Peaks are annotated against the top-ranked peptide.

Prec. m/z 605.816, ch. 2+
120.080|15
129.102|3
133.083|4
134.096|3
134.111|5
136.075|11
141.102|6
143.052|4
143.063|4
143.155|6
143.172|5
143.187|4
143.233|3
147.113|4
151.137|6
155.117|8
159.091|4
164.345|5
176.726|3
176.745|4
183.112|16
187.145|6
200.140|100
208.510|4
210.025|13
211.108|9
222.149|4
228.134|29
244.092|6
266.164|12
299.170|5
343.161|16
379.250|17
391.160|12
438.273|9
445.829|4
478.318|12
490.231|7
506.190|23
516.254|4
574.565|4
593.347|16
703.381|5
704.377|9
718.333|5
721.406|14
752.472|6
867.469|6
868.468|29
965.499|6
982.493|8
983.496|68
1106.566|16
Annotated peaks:
| m/z | ion |
|---|---|
| 200.140 | a2 |
| 983.496 | y8 |
| 228.134 | b2 |
| 868.468 | y7 |
| 506.190 | internal DFQD |
| 379.250 | y3 |
| 593.347 | y5 |
| 343.161 | b3 |
| 120.080 | Imm-F |
| 721.406 | y6 |
| 266.164 | y2 |
| 478.318 | y4 |
| 391.160 | internal DFQ |
| 704.377 | y6-NH3 |
| 211.108 | b2-NH3 |
| 490.231 | b4 |
| 244.092 | internal QD |
| 965.499 | y8-H2O |
| 151.137 | y1 |
| 134.111 | y1-NH3 |
Shortlist:
* NLDFQDVLDK[+4.0251] - 0.99
PTMs: a SILAC label on K10
Calculated mass: 1209.6179 Da
Bonds covered: 8 of 9
Protein match: RNA-splicing ligase RtcB homolog (RTCB, Q9Y3I0)
Protein's organism: Homo sapiens
Precursor neutral mass: 1209.617 Da
Order taken from the database: N1-L2

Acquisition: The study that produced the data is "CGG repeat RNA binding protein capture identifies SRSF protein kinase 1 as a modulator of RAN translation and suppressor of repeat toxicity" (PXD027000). Sample source (organism): Homo sapiens. Recorded for this sample: strain: HEK293T; material: cells; extract: FLAG pull-down of PP7-tagged RNA. Digestion enzyme: trypsin. The mass spectrometer used was Orbitrap Fusion, with HCD as the fragmentation method.